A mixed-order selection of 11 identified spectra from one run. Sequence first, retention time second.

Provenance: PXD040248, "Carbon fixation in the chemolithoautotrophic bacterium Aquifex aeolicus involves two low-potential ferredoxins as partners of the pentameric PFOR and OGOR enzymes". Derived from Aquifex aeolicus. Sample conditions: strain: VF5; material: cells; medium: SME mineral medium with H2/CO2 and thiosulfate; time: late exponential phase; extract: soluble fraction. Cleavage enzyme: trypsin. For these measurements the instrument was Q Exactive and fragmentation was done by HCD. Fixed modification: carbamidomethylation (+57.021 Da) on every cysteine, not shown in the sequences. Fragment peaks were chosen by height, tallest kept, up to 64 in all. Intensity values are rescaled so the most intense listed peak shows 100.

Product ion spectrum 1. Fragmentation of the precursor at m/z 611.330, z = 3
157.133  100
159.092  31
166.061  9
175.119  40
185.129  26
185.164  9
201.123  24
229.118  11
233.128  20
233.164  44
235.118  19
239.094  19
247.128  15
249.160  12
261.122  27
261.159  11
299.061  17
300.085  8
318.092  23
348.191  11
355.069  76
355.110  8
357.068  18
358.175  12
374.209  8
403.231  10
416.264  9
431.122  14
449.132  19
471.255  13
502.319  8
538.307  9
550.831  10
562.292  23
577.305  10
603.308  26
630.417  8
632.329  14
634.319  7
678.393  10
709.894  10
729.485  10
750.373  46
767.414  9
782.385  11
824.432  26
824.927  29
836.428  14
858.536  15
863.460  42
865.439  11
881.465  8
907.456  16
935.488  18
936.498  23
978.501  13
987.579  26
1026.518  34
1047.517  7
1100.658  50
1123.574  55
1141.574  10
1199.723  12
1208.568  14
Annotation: a2 = 157.133, b2 = 185.129, internal DDS-H2O = 300.085, internal DDS = 318.092, internal DDSM = 449.132, y4 = 502.319, y9++ = 550.831, y5 = 630.417, y6 = 729.485, y14++ = 824.432, y14++ 13C = 824.927, y7 = 858.536, y8 = 987.579, y9 = 1100.658, y10 = 1199.723
Peptide call: ALDDSMVIEEVKLLEK
Est. probability: 99%
Elution time: 133.8 minutes

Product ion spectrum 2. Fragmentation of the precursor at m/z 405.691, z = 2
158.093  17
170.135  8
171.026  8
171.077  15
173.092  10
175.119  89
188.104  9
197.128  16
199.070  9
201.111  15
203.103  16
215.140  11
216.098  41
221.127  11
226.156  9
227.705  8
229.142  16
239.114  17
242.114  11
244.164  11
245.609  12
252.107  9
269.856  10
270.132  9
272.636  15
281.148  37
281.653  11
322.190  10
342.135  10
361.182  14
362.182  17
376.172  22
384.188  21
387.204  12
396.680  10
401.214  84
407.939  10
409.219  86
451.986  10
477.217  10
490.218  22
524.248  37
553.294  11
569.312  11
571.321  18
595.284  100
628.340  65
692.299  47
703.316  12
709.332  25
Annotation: y1-NH3 = 158.093, y1 = 175.119, a2 = 188.104, b2-NH3 = 199.070, b2 = 216.098, y2 = 322.190, y3 = 409.219, y4 = 524.248, y5 = 595.284, y6-NH3 = 692.299, y6 = 709.332
Peptide call: TNADSFR
Est. probability: 99%
Looks chimeric with: THHNVGGLPER (3+), giving b2 = 239.114, b3 = 376.172, y3 = 401.214, b4 = 490.218, y5 = 571.321, y6 = 628.340
Elution time: 17.2 minutes

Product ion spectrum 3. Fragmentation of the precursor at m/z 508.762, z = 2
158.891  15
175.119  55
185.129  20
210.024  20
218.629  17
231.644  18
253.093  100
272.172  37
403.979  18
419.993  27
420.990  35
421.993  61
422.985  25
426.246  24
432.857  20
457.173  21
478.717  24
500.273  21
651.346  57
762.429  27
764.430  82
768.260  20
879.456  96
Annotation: y1 = 175.119, b2 = 253.093, y5 = 651.346, y6 = 764.430, y7 = 879.456
Peptide call: HDITFVER
Est. probability: 99%
Elution time: 46.1 minutes

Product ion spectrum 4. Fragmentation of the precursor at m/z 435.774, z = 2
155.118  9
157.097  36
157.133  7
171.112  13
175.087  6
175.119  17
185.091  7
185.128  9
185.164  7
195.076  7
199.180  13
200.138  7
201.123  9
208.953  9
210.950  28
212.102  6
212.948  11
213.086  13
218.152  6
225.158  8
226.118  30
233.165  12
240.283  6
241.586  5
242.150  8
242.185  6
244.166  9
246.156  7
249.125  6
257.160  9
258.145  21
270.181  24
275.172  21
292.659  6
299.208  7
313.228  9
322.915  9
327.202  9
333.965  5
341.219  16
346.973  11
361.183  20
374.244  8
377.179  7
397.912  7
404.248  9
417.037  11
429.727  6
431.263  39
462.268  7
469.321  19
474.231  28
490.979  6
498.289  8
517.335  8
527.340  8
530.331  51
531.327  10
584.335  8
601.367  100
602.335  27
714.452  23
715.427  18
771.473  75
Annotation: b2 = 157.097, internal IA-CO = 157.133, internal GI = 171.112, internal IA = 185.128, internal GIA = 242.150, a3 = 242.185, y2-H2O = 257.160, y2-NH3 = 258.145, b3 = 270.181, y2 = 275.172, internal AVGV = 327.202, b4 = 341.219, y3 = 374.244, y4 = 431.263, y5 = 530.331, y6 = 601.367, y7 = 714.452, y8 = 771.473
Peptide call: VGIAVGVQK
Est. probability: 99%
Elution time: 50.3 minutes

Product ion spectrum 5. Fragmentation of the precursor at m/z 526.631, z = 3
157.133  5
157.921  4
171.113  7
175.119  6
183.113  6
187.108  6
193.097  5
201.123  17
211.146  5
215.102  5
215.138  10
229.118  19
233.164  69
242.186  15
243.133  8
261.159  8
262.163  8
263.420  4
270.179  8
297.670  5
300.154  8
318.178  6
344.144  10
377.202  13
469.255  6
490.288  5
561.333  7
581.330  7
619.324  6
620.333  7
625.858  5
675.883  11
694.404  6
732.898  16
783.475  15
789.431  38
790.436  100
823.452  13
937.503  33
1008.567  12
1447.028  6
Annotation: a2 = 201.123, b2 = 229.118, y2-H2O = 242.186, y10++ = 561.333, y5 = 581.330, y11++ = 625.858, y6 = 694.404, y13++ = 732.898, y7 = 823.452, y9 = 1008.567
Peptide call: LDVELGKELGYTLK
Est. probability: 99%
Looks chimeric with: LFGLELTEK (2+), giving b2 = 261.159, b3 = 318.178, y3 = 377.202, y4 = 490.288, y5 = 619.324, y7 = 789.431
Elution time: 118.1 minutes

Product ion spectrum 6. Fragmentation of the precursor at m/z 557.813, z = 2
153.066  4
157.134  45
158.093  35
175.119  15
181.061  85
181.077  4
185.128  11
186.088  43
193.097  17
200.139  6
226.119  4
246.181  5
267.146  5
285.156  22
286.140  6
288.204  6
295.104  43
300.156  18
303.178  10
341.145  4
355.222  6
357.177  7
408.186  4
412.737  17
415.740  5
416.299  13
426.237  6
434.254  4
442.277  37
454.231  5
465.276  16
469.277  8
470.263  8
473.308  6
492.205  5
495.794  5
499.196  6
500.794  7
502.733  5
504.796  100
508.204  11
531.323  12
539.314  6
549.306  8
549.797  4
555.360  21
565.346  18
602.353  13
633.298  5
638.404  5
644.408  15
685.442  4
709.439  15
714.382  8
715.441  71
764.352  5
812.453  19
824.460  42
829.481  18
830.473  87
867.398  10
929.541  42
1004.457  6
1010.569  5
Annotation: a2 = 158.093, y1 = 175.119, b2 = 186.088, b3-H2O = 267.146, b3 = 285.156, internal AVD = 286.140, y2 = 288.204, internal DAI = 300.156, internal AVDA = 357.177, y7++ = 415.740, y3 = 416.299, y8++ = 465.276, y9++ = 500.794, y4 = 531.323, p-NH3++ = 549.306, y5 = 644.408, y6 = 715.441, y7 = 830.473, y8 = 929.541
Peptide call: NAVDAIDKIR
Est. probability: 99%
Elution time: 62.5 minutes

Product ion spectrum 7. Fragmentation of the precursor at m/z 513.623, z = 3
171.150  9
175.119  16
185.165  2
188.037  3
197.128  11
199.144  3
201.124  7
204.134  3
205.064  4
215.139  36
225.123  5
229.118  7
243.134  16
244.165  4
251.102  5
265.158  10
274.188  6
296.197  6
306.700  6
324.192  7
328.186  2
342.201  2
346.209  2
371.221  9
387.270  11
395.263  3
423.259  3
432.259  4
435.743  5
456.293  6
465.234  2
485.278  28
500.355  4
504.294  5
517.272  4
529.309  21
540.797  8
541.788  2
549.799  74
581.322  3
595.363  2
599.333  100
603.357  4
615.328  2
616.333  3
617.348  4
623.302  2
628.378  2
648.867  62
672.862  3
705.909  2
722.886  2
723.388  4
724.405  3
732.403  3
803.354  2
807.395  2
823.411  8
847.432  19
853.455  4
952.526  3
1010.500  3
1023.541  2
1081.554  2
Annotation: internal VV-CO = 171.150, y1 = 175.119, internal VV = 199.144, internal VE-CO = 201.124, a2 = 215.139, b2-H2O = 225.123, internal VE = 229.118, b2 = 243.134, y5++ = 306.700, b3-H2O = 324.192, internal VVE = 328.186, b3 = 342.201, y6++ = 371.221, b4-H2O = 423.259, y7++ = 435.743, y4 = 456.293, y8++ = 485.278, y9-H2O++ = 540.797, y9++ = 549.799, y5-NH3 = 595.363, y10++ = 599.333, y11++ = 648.867, y6-NH3 = 724.405, y7-NH3 = 853.455, y8-NH3 = 952.526, y9-NH3 = 1081.554
Peptide call: ELVVEVEERPIAR
Est. probability: 99%
Elution time: 79.1 minutes

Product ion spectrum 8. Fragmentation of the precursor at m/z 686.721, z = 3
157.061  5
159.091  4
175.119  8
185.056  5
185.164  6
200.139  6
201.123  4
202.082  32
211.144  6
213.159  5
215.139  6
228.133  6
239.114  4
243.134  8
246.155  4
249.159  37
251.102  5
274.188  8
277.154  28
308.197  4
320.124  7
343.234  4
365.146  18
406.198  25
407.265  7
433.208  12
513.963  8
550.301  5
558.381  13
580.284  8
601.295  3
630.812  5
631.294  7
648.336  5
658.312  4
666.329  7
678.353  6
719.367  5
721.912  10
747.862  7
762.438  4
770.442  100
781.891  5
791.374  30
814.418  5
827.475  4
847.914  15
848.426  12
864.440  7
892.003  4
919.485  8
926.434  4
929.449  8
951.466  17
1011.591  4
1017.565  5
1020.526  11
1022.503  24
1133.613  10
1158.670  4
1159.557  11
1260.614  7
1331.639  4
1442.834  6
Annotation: y1 = 175.119, a2 = 249.159, b2 = 277.154, internal LPP = 308.197, b3 = 406.198, internal PPLV = 407.265, y5 = 648.336, y6 = 719.367, y13++ = 721.912, y14++ = 770.442, y8 = 919.485, y9 = 1020.526, y10 = 1133.613, y13 = 1442.834
Peptide call: YLELPPLVITTVAAHHQR
Est. probability: 99%
Looks chimeric with: SNYISYATHASWQFEVR (3+), giving b2 = 202.082, y2 = 274.188, b3 = 365.146, y4 = 550.301, y5 = 678.353, y6 = 864.440, y7 = 951.466, y8 = 1022.503, y9 = 1159.557, y10 = 1260.614, y11 = 1331.639
Elution time: 124.5 minutes

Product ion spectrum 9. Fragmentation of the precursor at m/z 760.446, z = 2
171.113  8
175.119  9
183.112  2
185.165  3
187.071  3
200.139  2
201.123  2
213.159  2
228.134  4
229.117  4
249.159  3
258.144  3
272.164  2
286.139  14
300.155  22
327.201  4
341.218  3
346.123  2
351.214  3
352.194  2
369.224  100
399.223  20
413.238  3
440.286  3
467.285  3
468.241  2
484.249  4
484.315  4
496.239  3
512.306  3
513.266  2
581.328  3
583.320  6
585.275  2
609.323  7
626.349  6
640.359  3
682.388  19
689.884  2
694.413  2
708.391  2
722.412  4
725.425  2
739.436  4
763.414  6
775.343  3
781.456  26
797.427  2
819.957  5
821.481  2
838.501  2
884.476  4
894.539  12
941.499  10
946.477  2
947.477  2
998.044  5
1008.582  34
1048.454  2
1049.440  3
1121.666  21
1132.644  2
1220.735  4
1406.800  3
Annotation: b2 = 171.113, y1 = 175.119, internal VI-CO = 185.165, internal GE = 187.071, internal IN-CO = 200.139, internal EV-CO = 201.123, internal VI = 213.159, internal IN = 228.134, internal EV = 229.117, internal GEV = 286.139, b3 = 300.155, internal VIN = 327.201, internal INL = 341.218, y3-H2O = 351.214, y3-NH3 = 352.194, y3 = 369.224, b4 = 399.223, internal VVVD = 413.238, internal VINL = 440.286, y4 = 484.249, a5 = 484.315, b5 = 512.306, y5 = 583.320, b6-NH3 = 609.323, b6 = 626.349, y6 = 682.388, b7-NH3 = 722.412, b7 = 739.436, y7 = 781.456, b8-NH3 = 821.481, b8 = 838.501, y8 = 894.539, y9 = 1008.582, y10 = 1121.666, y11 = 1220.735, y13 = 1406.800
Peptide call: IGEVINLVVVDPPR
Est. probability: 99%
Elution time: 128.8 minutes

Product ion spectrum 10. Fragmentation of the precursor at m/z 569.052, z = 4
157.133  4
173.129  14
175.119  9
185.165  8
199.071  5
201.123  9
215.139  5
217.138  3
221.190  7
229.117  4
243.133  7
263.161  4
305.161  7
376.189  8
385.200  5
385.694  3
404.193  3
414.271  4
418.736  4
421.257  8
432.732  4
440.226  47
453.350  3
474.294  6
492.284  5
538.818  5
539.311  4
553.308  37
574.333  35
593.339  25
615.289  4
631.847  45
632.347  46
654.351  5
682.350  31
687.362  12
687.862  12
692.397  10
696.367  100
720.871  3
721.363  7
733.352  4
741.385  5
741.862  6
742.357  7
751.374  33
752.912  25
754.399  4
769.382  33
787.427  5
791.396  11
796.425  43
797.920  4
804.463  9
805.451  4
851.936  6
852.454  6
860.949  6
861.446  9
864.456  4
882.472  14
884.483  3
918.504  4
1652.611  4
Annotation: internal SL-CO = 173.129, y1 = 175.119, internal SL = 201.123, internal IE-CO = 215.139, internal DI = 229.117, internal IE = 243.133, y2-NH3 = 305.161, b7-H2O++ = 376.189, b7++ = 385.200, y3 = 421.257, b8-H2O++ = 432.732, b4 = 440.226, y8++ = 474.294, y9++ = 538.818, b5 = 553.308, y10++ = 574.333, y5 = 593.339, y11++ = 631.847, y11++ 13C = 632.347, b6 = 682.350, y12-H2O++ = 687.362, y12-NH3++ = 687.862, y12++ = 696.367, b13-NH3++ = 733.352, a7 = 741.385, b13++ = 741.862, b13++ 13C = 742.357, b7-H2O = 751.374, y13++ = 752.912, b7 = 769.382, y14-H2O++ = 787.427, b14++ = 791.396, y14++ = 796.425, y15-H2O++ = 851.936, y15++ = 860.949, y15++ 13C = 861.446, b8-H2O = 864.456, b8 = 882.472
Peptide call: RPADIESLEDAERVVTAVFR
Est. probability: 99%
Elution time: 135.8 minutes

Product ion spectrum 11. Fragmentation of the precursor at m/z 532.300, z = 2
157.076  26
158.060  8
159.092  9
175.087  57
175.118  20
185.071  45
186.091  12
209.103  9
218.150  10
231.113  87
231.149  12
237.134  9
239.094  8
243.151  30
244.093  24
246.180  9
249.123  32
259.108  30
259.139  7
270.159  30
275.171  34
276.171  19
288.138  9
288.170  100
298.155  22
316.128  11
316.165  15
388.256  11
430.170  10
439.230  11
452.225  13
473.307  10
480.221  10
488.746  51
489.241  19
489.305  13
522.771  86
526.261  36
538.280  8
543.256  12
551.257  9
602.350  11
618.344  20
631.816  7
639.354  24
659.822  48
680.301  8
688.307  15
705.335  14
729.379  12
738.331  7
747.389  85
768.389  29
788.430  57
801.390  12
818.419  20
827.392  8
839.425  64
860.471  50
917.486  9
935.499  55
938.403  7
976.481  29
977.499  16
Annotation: immonium W = 159.092, y2 = 246.180, b2 = 276.171, y4 = 473.307, y5 = 602.350, b5-NH3 = 688.307, b5 = 705.335, y6 = 788.430, b6-NH3 = 801.390, b6 = 818.419, b7 = 917.486, y7 = 935.499
Peptide call: KFWENLVK
Est. probability: 99%
Looks chimeric with: EFGGEVHAEISYTR (3+), giving y1 = 175.118, y3 = 439.230, y4 = 526.261, y6 = 768.389, y7 = 839.425, y8 = 976.481
Elution time: 83.7 minutes